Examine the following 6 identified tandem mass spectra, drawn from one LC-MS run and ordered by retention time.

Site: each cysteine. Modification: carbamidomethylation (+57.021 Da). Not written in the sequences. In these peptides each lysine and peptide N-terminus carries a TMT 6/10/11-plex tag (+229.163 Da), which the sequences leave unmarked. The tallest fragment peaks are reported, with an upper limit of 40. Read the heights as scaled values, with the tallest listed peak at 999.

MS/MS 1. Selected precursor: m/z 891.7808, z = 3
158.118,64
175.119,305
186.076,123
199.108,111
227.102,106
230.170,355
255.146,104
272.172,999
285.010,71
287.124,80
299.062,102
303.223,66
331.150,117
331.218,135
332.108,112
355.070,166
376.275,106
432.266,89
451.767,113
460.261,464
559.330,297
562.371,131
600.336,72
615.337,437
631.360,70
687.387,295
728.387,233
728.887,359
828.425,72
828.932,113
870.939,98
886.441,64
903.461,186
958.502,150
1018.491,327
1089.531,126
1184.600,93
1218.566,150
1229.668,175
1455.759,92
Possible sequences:
1) TEVQTDDAEPEPTESKGEPR | 99%
PTMs: only the fixed ones; Monoisotopic mass: 2672.3183 Da; Order not shown by the fragments: T5-D6, P10-E11, P12-E14, S15-E18
Identified fragments: 272.172 (y2); 460.261 (b2); 615.337 (y9^2); 728.887 (y11^2 iso1); 230.170 (tag ion); 1018.491 (b7); 175.119 (y1); 559.330 (b3); 687.387 (b4); 728.387 (y11^2); 903.461 (b6); 1229.668 (y9); 1218.566 (b9); 331.218 (b1); 1089.531 (b8); 828.932 (y13^2 iso1); 451.767 (y6^2); 332.108 (internal TDD); 199.108 (internal PT); 227.102 (internal EP); 255.146 (y2-NH3); 1455.759 (y11); 432.266 (a2); 828.425 (y13^2); 631.360 (internal ESKG); 303.223 (a1); 886.441 (b6-NH3)

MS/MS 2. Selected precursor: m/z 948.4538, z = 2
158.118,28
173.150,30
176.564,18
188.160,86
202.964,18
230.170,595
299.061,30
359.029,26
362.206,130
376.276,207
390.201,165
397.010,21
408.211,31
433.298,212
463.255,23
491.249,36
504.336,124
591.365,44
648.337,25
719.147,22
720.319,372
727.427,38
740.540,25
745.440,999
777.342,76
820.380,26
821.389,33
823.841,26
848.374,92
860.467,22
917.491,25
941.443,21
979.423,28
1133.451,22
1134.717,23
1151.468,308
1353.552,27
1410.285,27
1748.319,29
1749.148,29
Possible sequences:
1) CTGGDGAMGDPGSAGK | 99%
PTMs: only the fixed ones; Monoisotopic mass: 1894.8919 Da; Order not shown by the fragments: G3-D5, P11-G12
Identified fragments: 745.440 (y6); 230.170 (tag ion); 720.319 (b5); 1151.468 (b10); 433.298 (y2); 376.276 (y1); 390.201 (b1); 362.206 (a1); 504.336 (y3); 848.374 (b7); 777.342 (b6); 591.365 (y4); 727.427 (y6-H2O); 491.249 (b2); 979.423 (b8); 820.380 (a7); 917.491 (y8); 463.255 (a2); 1133.451 (b10-H2O); 860.467 (y7)

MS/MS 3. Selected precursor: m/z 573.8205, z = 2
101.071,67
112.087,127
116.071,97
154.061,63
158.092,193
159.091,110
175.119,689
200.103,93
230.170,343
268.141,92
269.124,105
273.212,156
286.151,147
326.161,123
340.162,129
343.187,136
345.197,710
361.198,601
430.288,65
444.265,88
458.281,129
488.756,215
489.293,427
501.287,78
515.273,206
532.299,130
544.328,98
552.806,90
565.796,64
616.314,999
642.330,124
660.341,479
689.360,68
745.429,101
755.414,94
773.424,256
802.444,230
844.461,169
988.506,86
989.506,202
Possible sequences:
1) DIDSLAQR | 99%
PTMs: only the fixed ones; Monoisotopic mass: 1145.6243 Da; Order not shown by the fragments: D3-S4
Identified fragments: 345.197 (b1); 175.119 (y1); 660.341 (b4); 230.170 (tag ion); 773.424 (b5); 802.444 (y7); 158.092 (y1-NH3); 844.461 (b6); 286.151 (y2-NH3); 458.281 (b2); 112.087 (R-NH3 immonium); 642.330 (b4-H2O); 745.429 (a5); 755.414 (b5-H2O); 689.360 (y6); 101.071 (Q immonium); 430.288 (a2)

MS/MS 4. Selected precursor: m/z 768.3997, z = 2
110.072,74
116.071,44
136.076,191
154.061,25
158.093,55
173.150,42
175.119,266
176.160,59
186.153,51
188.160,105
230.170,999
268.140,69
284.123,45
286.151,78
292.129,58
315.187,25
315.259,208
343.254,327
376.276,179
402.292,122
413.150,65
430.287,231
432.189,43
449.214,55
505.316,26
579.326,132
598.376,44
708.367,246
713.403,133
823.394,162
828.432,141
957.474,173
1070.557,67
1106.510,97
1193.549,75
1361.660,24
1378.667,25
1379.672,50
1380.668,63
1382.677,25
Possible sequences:
1) LSPADDELYQR | 99%
PTMs: only the fixed ones; Monoisotopic mass: 1534.7830 Da; Order not shown by the fragments: P3-A4, Y9-Q10
Identified fragments: 230.170 (tag ion); 343.254 (b1); 175.119 (y1); 708.367 (y5); 430.287 (b2); 315.259 (a1); 136.076 (Y immonium); 957.474 (b7); 823.394 (y6); 828.432 (b6); 713.403 (b5); 579.326 (y4); 402.292 (a2); 1106.510 (y9); 286.151 (y2-NH3); 1193.549 (y10); 1070.557 (b8); 292.129 (internal YQ); 158.093 (y1-NH3); 449.214 (y3-NH3); 284.123 (internal PAD); 598.376 (b4)

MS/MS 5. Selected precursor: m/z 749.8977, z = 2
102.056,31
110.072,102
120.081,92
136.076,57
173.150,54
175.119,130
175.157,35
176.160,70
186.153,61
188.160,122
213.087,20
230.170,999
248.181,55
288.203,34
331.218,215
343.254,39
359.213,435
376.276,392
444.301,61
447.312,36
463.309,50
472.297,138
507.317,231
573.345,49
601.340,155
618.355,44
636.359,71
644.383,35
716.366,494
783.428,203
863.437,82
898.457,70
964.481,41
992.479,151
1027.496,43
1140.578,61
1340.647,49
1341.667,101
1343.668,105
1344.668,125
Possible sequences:
1) ELEDFEMK | 99%
PTMs: only the fixed ones; Monoisotopic mass: 1497.7791 Da; Order not shown by the fragments: none
Identified fragments: 230.170 (tag ion); 716.366 (b4); 359.213 (b1); 376.276 (y1); 507.317 (y2); 331.218 (a1); 783.428 (y4); 601.340 (b3); 992.479 (b6); 472.297 (b2); 120.081 (F immonium); 863.437 (b5); 636.359 (y3); 898.457 (y5); 444.301 (a2); 1140.578 (y7); 573.345 (a3); 618.355 (y3-H2O); 1027.496 (y6); 964.481 (a6); 102.056 (E immonium)

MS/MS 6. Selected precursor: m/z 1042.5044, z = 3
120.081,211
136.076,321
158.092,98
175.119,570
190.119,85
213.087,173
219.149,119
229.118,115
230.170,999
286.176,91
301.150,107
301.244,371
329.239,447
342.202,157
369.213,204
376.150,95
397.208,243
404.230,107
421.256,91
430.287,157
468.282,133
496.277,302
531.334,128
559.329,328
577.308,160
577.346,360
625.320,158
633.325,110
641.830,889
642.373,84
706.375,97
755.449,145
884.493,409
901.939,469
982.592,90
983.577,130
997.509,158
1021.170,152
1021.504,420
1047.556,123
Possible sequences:
1) VTEM(+15.99)LEYPDYELDERYQEGVFVR | 99%
PTMs: oxidation on M4; Monoisotopic mass: 3124.4902 Da; Order not shown by the fragments: M4-D9, Y10-D13, Y16-E18, G19-V20, F21-V22
Identified fragments: 230.170 (tag ion); 641.830 (y10^2); 175.119 (y1); 901.939 (y14^2); 329.239 (b1); 1021.504 (prec-CH4SO^3 iso1); 884.493 (b6-CH4SO); 301.244 (a1); 577.346 (y5); 559.329 (b3); 136.076 (Y immonium); 120.081 (F immonium); 213.087 (internal PD); 577.308 (y9^2); 997.509 (y8); 430.287 (b2); 1021.170 (prec-CH4SO^3); 755.449 (b5-CH4SO); 531.334 (a3); 1047.556 (b7-CH4SO); 229.118 (internal LD); 404.230 (y3-NH3); 158.092 (y1-NH3); 376.150 (internal YPD); 421.256 (y3)

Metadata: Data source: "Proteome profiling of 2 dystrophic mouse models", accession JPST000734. Organism: Mus musculus. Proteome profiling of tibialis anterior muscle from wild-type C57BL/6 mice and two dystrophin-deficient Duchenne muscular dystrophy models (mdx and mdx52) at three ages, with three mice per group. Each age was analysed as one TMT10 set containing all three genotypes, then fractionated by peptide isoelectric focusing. Experimental condition: strain: C57BL/6 background; material: tibialis anterior muscle; health: mixed: healthy and Duchenne muscular dystrophy models; time: 80 weeks of age; multiplexed genotypes: wild type, mdx, mdx52 (3 mice each); fraction: IEF fraction 19. Protease: trypsin. Recorded with HCD fragmentation (instrument: Q Exactive).